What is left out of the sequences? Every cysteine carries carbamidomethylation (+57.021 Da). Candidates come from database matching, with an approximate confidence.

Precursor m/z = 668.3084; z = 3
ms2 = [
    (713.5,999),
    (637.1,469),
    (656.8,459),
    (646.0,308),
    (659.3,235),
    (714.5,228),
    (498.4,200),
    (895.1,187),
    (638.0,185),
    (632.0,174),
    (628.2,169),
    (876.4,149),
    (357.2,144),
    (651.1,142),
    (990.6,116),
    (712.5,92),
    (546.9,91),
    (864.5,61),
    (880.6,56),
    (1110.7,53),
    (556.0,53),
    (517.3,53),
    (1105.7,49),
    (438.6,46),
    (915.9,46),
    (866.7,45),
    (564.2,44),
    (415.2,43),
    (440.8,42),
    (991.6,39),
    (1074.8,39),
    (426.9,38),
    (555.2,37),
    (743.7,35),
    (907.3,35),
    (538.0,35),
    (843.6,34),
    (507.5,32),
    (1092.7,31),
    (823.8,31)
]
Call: QFK[Label:13C(6)15N(2)]ENGWDNYPVCMAK[Label:13C(6)15N(2)] (near certain)
Modifications: a heavy SILAC label on K3 and a heavy SILAC label on K16
Calculated mass: 2001.9048 Da
Bond coverage: 8 of 15
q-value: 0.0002
Protein match: Formate--tetrahydrofolate ligase (fhs, A6QHR5)
Location: 472-487
Observed mass: 2001.903 Da
Fragment matches:
y6 713.5
b10-H2O^2 637.1
b10^2 646.0
y6+i 714.5
b8-H2O^2 498.4
y7 876.4
y3 357.2
y8 990.6
b6 712.5
y14^2 864.5
b9-NH3 1110.7
y4 517.3
y9 1105.7
y8+i 991.6
b8^2 507.5

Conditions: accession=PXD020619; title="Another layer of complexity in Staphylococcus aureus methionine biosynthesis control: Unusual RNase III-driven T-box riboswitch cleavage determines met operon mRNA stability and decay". In terms of species, the sample is from Staphylococcus aureus subsp. aureus str. Newman. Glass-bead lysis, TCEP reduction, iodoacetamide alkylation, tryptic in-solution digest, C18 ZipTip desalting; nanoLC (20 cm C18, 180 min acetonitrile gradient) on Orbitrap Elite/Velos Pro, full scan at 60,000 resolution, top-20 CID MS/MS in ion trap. Sample conditions: strain: Newman; material: cells; medium: chemically defined medium without methionine; treatment: methionine addition after methionine deprivation; dose: 10 mM methionine. Digest: trypsin. Low-resolution MS/MS; allow 0.5 m/z on fragment masses.